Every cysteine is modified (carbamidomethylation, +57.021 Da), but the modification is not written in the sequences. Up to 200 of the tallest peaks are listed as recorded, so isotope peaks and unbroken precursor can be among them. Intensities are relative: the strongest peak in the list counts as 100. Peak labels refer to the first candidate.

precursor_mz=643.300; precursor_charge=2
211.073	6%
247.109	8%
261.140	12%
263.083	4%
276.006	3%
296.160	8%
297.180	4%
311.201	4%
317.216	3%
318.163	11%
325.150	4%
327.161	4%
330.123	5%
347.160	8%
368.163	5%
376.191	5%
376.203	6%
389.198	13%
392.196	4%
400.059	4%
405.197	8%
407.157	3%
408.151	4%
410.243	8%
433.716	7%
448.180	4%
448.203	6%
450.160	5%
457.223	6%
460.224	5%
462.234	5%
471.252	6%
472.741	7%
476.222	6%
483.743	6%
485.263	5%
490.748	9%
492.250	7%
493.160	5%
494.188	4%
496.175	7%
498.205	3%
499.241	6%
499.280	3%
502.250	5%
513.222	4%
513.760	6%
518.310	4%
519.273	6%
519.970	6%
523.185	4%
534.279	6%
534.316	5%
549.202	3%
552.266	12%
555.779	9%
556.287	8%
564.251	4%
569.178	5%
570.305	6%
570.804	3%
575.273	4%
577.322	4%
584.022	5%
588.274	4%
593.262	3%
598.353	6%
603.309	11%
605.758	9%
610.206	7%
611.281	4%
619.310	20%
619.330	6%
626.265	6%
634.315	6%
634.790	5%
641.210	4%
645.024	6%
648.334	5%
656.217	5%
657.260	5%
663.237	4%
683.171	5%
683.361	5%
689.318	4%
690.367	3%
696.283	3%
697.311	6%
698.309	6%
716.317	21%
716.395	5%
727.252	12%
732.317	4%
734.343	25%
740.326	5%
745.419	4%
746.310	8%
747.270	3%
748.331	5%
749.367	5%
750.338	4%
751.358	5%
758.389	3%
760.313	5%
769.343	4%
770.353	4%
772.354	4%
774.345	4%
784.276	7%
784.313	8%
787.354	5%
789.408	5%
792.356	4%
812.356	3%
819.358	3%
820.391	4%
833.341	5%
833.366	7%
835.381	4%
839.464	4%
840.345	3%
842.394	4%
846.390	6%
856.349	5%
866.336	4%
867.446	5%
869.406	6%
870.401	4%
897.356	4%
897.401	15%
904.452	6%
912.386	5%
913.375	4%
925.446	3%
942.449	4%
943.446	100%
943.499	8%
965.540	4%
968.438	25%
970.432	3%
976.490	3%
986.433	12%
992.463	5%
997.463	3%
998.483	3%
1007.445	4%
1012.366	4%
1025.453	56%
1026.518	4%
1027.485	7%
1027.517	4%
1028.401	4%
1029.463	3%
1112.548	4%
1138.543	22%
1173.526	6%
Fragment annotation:
| m/z | ion |
|---|---|
| 261.140 | y2 |
| 318.163 | y3 |
| 389.198 | y4 |
| 552.266 | y5 |
| 619.310 | b5 |
| 734.343 | b6 |
| 897.401 | b7 |
| 968.438 | b8 |
| 1025.453 | b9 |
| 1138.543 | b10 |
| 716.317 | b6-H2O |
| 1007.445 | b9-H2O |
| 869.406 | a7 |
| 997.463 | a9 |
| 634.790 | p-NH3++ |
| 407.157 | internal-DYAG |
| 493.160 | internal-DFDD |
Assignment: LKDFDDYAGLE, probability 99%
Mods: none | Calculated mass: 1284.5874 Da | Backbone bonds with an ion: 6 of 10 | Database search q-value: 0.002 | From protein: Ribosome maturation factor RimP (rimP, B8GX01) | Protein positions: 99-109 | Protein's organism: Caulobacter vibrioides | Neutral mass: 1284.585 Da

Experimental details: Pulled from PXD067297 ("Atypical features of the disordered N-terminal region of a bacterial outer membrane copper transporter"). The sample comes from Caulobacter vibrioides NA1000. The sample: strain: NA1000; medium: PYE. Protease used: trypsin. The instrument used was timsTOF Pro.